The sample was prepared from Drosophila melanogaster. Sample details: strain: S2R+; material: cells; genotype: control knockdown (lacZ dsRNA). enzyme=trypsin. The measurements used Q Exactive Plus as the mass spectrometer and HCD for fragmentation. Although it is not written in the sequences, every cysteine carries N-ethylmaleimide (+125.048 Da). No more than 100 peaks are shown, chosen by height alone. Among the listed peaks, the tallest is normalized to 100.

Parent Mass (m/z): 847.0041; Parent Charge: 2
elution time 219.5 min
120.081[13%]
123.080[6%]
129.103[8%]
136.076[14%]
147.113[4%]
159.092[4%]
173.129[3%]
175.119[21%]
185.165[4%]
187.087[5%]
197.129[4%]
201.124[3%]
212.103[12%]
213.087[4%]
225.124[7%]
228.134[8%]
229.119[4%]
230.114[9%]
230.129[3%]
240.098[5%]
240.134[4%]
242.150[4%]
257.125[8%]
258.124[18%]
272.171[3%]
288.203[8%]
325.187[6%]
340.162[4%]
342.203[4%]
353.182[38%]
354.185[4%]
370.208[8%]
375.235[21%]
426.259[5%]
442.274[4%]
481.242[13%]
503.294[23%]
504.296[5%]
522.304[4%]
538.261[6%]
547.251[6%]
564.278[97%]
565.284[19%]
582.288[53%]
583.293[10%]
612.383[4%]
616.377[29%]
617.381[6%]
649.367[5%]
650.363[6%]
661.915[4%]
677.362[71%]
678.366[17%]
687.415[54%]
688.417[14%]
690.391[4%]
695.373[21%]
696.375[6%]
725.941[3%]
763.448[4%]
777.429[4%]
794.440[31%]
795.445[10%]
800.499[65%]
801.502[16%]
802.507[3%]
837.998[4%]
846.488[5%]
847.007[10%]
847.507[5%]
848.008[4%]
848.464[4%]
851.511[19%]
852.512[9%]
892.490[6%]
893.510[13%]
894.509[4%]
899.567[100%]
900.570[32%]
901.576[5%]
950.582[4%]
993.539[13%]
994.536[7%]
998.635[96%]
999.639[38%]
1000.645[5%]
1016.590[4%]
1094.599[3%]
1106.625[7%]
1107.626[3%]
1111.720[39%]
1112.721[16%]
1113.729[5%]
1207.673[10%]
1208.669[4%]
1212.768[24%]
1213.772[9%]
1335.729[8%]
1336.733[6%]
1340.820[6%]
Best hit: (pyro)-QLQQTLVVIALQSLR
Probability correct: 99%
Chemical formula: C76H133N21O22 | Monoisotopic mass: 1691.9934 Da | Error: +0.1 ppm | Explained intensity: 80% | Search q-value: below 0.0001 | Protein match: Uncharacterized protein, isoform C (CG1295, M9MRV7) | Organism: Drosophila melanogaster | Precursor neutral mass: 1691.994 Da | Order taken from the database: Q1-L2
Peaks accounted for:
y1 175.119
y2 288.203
y3 375.235
y4 503.294
y5 616.377
y6 687.415
y7 800.499
y8 899.567
y9 998.635
y10 1111.720
y11 1212.768
y12 1340.820
b2 225.124
b3 353.182
b4 481.242
b5 582.288
b6 695.373
b7 794.440
b8 893.510
y12-H2O++ 661.915
y13-H2O++ 725.941
b5-H2O 564.278
b6-H2O 677.362
a2 197.129
a3 325.187
precursor-H2O++ 837.998
precursor++ 847.007
internal SL-CO 173.129
internal SL 201.124
internal QT-H2O 212.103
internal QT 230.114
internal LQ 242.150
internal QQ 257.125
internal LQQ 370.208
b3 13C 354.185
y4 13C 504.296
b5-H2O 13C 565.284
b5 13C 583.293
y5 13C 617.381
b6-H2O 13C 678.366
y6 13C 688.417
b6 13C 696.375
b7 13C 795.445
y7 13C 801.502
y7 13C2 802.507
precursor++ 13C 847.507
precursor++ 13C2 848.008
b8 13C 894.509
y8 13C 900.570
y8 13C2 901.576
y9 13C 999.639
y9 13C2 1000.645
y10 13C 1112.721
y10 13C2 1113.729
y11 13C 1213.772